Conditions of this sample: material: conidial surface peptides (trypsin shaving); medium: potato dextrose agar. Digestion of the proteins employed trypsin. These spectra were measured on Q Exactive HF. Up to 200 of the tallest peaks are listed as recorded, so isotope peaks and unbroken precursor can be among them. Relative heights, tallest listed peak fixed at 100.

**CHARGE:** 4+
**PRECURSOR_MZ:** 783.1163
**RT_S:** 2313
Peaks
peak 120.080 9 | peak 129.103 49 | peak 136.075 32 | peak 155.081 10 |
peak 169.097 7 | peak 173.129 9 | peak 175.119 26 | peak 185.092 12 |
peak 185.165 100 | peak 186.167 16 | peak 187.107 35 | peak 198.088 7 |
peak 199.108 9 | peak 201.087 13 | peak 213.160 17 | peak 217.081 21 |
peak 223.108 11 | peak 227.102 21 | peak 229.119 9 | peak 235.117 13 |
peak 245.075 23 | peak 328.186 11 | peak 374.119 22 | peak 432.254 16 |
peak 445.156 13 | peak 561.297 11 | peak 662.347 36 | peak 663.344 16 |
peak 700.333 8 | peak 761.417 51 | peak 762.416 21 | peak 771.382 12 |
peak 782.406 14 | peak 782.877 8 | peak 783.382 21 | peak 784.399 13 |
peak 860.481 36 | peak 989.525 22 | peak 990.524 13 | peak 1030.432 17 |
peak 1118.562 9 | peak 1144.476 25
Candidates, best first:
  LVDEEAVTRNDNPEAEDNEEVVTEKER	0.90
Monoisotopic mass: 3128.4382 Da
Precursor error: -0.7 ppm
Explained intensity: 61%
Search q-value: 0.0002
Observed mass: 3128.436 Da
Order not fixed by the main ion series: L1-V2, E4-N18, K25-E26
Ion assignments:
mz,ion
175.119,y1
432.254,y3
561.297,y4
662.347,y5
761.417,y6
860.481,y7
989.525,y8
1118.562,y9
213.160,b2
328.186,b3
185.165,a2
199.108,int PE-CO
201.087,int EA
217.081,int DE-CO
227.102,int PE
229.119,int EV
245.075,int DE
374.119,int DEE
445.156,int DEEA
186.167,a2 iso1
762.416,y6 iso1
990.524,y8 iso1